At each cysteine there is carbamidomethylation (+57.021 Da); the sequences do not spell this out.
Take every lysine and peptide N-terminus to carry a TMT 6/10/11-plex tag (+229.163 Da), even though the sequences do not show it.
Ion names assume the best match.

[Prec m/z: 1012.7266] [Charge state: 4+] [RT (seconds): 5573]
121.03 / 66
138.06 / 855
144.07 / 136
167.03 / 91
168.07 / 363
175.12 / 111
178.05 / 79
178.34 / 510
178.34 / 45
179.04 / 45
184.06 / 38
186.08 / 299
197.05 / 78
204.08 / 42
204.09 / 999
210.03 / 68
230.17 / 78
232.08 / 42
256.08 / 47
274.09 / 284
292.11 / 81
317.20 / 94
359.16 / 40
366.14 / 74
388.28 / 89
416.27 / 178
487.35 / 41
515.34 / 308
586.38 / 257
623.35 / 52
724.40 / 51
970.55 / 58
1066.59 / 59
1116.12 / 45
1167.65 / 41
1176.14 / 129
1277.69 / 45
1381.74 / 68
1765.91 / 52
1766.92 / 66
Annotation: y1+ +R 175.12; y5+ 623.35; y6+ +T 724.40; b1+ +S 317.20; b2+ +V 416.27; b3+ +V 515.34; b4+ +A 586.38; b8+ 970.55; a2+ 388.28; a3+ 487.35; ox HexNAc fragment 138.06; ox HexNAc fragment 144.07; ox HexNAc-2H2O 168.07; ox HexNAc-H2O 186.08; ox HexNAc 204.09; ox HexHexNAc 366.14; Y1++ 1176.14; Y2++ 1277.69; whole tag 230.17
Top hit: SVVAPATDGGLNLTSTFLR, glycosylated (about 1899 Da of glycan, composition uncertain), taking the precursor as the M+1 isotope peak, high, 90%

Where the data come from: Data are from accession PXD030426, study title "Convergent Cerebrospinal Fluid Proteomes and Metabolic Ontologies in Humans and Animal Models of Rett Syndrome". Species in the dataset: Homo sapiens and Rattus norvegicus. Digestion: trypsin. Mass spectrometer Orbitrap Fusion Lumos, fragmentation HCD.